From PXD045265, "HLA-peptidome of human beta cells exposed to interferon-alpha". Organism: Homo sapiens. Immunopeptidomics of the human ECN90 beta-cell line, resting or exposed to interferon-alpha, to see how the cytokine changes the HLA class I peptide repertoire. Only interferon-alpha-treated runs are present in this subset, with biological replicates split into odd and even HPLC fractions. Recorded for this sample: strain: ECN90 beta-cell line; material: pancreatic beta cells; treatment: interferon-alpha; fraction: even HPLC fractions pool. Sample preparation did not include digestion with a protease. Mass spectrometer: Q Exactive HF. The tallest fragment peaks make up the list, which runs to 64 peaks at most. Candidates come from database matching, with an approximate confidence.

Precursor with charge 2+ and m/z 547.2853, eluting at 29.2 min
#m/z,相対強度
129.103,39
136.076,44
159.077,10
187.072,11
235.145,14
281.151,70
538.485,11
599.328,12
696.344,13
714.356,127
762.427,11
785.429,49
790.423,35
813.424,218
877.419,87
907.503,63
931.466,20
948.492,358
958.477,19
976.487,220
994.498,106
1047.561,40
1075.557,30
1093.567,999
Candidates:
#1 GEQRKDVYV - confident, 99%
Mods: none
Calculated monoisotopic mass: 1092.5564 Da
Bond coverage: 5 of 8
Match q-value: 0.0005
Species: Homo sapiens
Measured neutral mass: 1092.556 Da
Assignments: 281.151 y2 | 907.503 y7 | 187.072 b2 | 599.328 b5 | 714.356 b6 | 813.424 b7 | 976.487 b8 | 696.344 b6-H2O | 958.477 b8-H2O | 159.077 a2 | 785.429 a7 | 948.492 a8 | 1093.567 precursor | 136.076 imm. Y